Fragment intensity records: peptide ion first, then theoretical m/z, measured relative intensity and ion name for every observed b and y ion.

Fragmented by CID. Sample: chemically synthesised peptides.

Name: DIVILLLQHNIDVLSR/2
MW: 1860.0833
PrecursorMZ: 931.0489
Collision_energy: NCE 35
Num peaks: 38
262.151 1 y2
328.187 17 b3
375.235 8 y3
441.271 26 b4
474.303 38 y4
477.262 2 y8++
523.324 1 b9++
541.291 1 y9++
554.355 40 b5
580.345 2 b10++
589.330 19 y5
597.833 3 y10++
636.887 2 b11++
654.375 11 y11++
667.439 40 b6
694.401 1 b12++
702.414 12 y6
710.917 20 y12++
767.459 24 y13++
780.523 19 b7
800.477 1 b14++
816.457 53 y7
873.535 9 y15++
908.582 6 b8
953.516 100 y8
1045.641 14 b9
1081.575 73 y9
1159.683 13 b10
1194.659 75 y10
1272.767 14 b11
1307.743 42 y11
1387.794 35 b12
1420.827 21 y12
1486.863 12 b13
1533.911 5 y13
1599.947 5 b14
1632.979 1 y14
1686.979 1 b15

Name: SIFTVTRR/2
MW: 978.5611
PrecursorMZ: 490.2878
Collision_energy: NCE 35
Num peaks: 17
175.119 69 y1
201.123 37 b2
266.172 1 y4++
316.696 16 y5++
331.220 9 y2
348.192 15 b3
390.230 97 y6++
403.232 5 b7++
432.268 27 y3
446.772 15 y7++
449.239 14 b4
531.336 20 y4
548.308 3 b5
632.384 35 y5
649.356 5 b6
779.452 31 y6
805.457 100 b7

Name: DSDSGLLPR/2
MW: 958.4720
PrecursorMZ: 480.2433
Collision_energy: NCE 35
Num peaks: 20
175.119 10 y1
203.066 12 b2
249.674 1 y4++
272.172 97 y2
278.184 1 y5++
318.093 10 b3
321.700 1 y6++
379.214 3 y7++
385.256 100 y3
405.125 25 b4
422.730 1 y8++
462.147 27 b5
498.340 21 y4
555.361 45 y5
575.231 53 b6
642.393 30 y6
688.315 64 b7
757.420 30 y7
785.368 1 b8
844.452 1 y8

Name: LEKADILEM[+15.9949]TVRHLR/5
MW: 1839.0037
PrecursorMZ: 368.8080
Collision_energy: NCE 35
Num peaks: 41
142.425 1 y3+++
144.605 1 y2++
175.119 7 y1
186.118 1 b3++
194.459 1 y4+++
213.135 6 y3++
227.482 5 y5+++
243.134 12 b2
261.165 3 y6+++
279.150 17 b5++
288.203 6 y2
291.185 23 y4++
310.176 12 y7+++
335.692 8 b6++
340.719 24 y5++
371.229 1 b3
391.243 99 y6++
392.234 15 b7++
425.262 3 y3
428.580 100 y10+++
456.755 16 b8++
464.761 32 y7++
466.922 3 y11+++
472.590 1 b12+++
490.601 2 y12+++
518.277 1 b13+++
529.282 61 y8++
530.273 15 b9++
533.300 1 y13+++
557.293 19 b5
581.363 1 y4
585.824 16 y9++
630.331 1 b11++
642.366 1 y10++
670.377 9 b6
708.382 1 b12++
781.479 1 y6
783.461 3 b7
799.446 2 y13++
912.504 1 b8
928.515 1 y7

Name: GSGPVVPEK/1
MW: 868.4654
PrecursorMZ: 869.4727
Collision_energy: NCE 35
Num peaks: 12
276.155 1 y2
299.135 1 b4
373.208 100 y3
398.203 5 b5
472.277 12 y4
497.272 24 b6
571.345 1 y5
594.325 2 b7
668.398 10 y6
723.367 7 b8
725.419 14 y7
812.451 1 y8

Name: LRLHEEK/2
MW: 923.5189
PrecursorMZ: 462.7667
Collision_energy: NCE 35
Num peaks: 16
147.113 6 y1
260.671 3 b4++
270.192 5 b2
276.155 34 y2
325.193 9 b5++
328.174 13 y5++
383.277 5 b3
389.714 33 b6++
405.198 8 y3
406.225 6 y6++
520.335 34 b4
542.257 2 y4
649.378 100 b5
655.341 8 y5
778.421 54 b6
811.442 1 y6

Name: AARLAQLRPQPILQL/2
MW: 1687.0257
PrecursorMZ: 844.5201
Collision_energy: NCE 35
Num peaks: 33
260.160 4 y2
299.183 13 b3
373.245 6 y3
412.267 6 b4
440.777 4 b8++
483.304 10 b5
486.329 2 y4
489.304 2 b9++
539.343 8 y9++
553.333 18 b10++
583.381 42 y5
603.372 3 y10++
611.362 17 b6
658.401 17 b12++
695.432 27 y12++
711.440 7 y6
714.944 38 b13++
724.446 32 b7
773.483 25 y13++
778.973 100 b14++
808.493 42 y7
880.548 34 b8
964.594 26 y8
977.600 3 b9
1077.678 23 y9
1105.659 7 b10
1202.712 1 b11
1205.736 15 y10
1276.774 30 y11
1315.796 1 b12
1389.858 47 y12
1428.880 1 b13
1556.938 1 b14

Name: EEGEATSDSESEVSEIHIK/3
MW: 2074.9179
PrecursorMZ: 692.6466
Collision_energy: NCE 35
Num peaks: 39
199.132 1 y3++
259.092 2 b2
260.197 1 y2
316.114 1 b3
320.195 1 y5++
363.711 1 y6++
397.256 2 y3
413.245 1 y7++
445.157 1 b4
477.766 1 y8++
510.340 1 y4
516.194 1 b5
521.282 1 y9++
585.804 1 y10++
617.241 1 b6
629.320 4 y11++
639.382 1 y5
686.833 1 y12++
704.273 1 b7
726.414 2 y6
730.349 43 y13++
780.873 70 y14++
816.392 100 y15++
819.300 1 b8
825.483 1 y7
880.913 3 y16++
906.332 1 b9
908.871 1 b17++
909.424 21 y17++
954.525 1 y8
965.413 1 b18++
973.945 1 y18++
1035.375 1 b10
1041.557 1 y9
1122.407 1 b11
1170.600 1 y10
1251.450 1 b12
1257.632 1 y11
1372.659 1 y12